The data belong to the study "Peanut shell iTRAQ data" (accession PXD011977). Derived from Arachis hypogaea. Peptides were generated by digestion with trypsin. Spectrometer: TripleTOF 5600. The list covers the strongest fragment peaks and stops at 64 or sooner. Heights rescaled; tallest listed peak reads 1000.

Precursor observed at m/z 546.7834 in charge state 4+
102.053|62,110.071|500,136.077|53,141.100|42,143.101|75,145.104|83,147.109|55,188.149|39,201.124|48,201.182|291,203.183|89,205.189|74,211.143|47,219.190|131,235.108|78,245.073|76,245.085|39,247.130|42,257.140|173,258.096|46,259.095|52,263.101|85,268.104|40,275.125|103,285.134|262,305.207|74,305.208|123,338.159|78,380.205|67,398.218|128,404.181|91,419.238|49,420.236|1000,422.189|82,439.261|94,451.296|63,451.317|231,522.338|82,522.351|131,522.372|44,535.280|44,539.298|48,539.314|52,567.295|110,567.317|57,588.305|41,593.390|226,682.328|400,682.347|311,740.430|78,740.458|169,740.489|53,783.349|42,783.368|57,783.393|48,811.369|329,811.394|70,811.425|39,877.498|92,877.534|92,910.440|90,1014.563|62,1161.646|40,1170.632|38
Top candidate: [iTRAQ8plex]-DFDEVLFHHFAAK[iTRAQ8plex] (confidence 99%)
Chemical formula: C89[13C]14H150N24[15N]2O26 | Error: -26.5 ppm | Explained intensity: 61% | Bonds covered: 12 of 12 | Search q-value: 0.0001 | Protein match: Uncharacterized protein (Ahy_A07g037359, A0A445CIH8) | Precursor neutral mass: 2183.104 Da | Residues the ladder does not order: none
Peaks accounted for:
ion	m/z
imm. E	102.053
imm. H	110.071
FD-CO internal	235.108
DE internal	245.073
HH-CO internal	247.130
FH-CO internal	257.140
FD internal	263.101
HH internal	275.125
FH internal	285.134
LFH internal	398.218
b1	420.236
FHH internal	422.189
y5²⁺	439.261
y1	451.317
y2	522.351
a2	539.314
b2	567.317
y3	593.390
b3	682.328
y4	740.458
b4	811.369
y5	877.534
b5	910.440
y6	1014.563
y7	1161.646